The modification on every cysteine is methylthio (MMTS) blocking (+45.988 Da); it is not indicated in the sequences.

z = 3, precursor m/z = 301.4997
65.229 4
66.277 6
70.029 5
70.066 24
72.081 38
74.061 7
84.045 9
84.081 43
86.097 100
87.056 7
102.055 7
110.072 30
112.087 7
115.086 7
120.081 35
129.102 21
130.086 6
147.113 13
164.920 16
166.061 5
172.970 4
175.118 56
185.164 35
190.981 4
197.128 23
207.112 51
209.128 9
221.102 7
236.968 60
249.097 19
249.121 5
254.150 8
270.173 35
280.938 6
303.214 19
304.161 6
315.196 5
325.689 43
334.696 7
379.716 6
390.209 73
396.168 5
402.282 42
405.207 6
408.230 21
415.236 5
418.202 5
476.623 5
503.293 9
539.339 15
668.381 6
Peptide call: SFEHVKR (near certain, 99%)
Modifications: none; Elemental formula: C40H63N13O11; Precursor error: +0.3 ppm; Share of listed intensity explained: 47%; Cleavages seen: 6 of 6; Organism: Saccharomyces cerevisiae
Matched peaks:
72.081,V immonium
84.045,E-18 immonium
84.081,K-17 immonium
102.055,E immonium
110.072,H immonium
112.087,R-17 immonium
120.081,F immonium
175.118,y1
207.112,a2
270.173,y4^2+
303.214,y2
325.689,y5-18^2+
334.696,y5^2+
402.282,y3
408.230,y6^2+
539.339,y4
668.381,y5

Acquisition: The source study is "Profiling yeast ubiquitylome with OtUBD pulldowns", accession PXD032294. The sample under study is from Saccharomyces cerevisiae. Recorded for this sample: material: whole cell lysate, affinity pulldown eluate; medium: YPD; time: mid-exponential phase. Digestion enzyme: trypsin. MS/MS acquired on Q Exactive.